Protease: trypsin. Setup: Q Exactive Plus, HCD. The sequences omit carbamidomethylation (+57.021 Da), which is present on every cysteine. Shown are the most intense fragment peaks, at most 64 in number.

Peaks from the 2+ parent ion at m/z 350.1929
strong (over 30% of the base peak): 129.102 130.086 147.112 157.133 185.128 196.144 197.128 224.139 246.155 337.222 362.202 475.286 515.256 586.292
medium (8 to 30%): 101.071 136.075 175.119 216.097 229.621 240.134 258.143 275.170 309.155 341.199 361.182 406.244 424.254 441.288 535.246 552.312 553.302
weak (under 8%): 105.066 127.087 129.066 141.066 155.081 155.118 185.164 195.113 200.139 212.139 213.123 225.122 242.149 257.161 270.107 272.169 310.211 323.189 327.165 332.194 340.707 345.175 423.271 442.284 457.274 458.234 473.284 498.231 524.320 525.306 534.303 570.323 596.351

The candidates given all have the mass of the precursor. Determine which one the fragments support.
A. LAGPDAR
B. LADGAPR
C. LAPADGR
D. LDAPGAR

Candidate A. Matched b and y ions by option: 9 for A, 5 for B, 4 for C and 3 for D.

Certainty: 99%
Labelled peaks:
m/z 157.133: a2+
m/z 175.119: y1+
m/z 185.128: b2+
m/z 224.139: b3-H2O+
m/z 229.621: y4++
m/z 242.149: b3+
m/z 246.155: y2+
m/z 270.107: internal GPD
m/z 361.182: y3+
m/z 458.234: y4+
m/z 498.231: y5-NH3+
m/z 515.256: y5+
m/z 586.292: y6+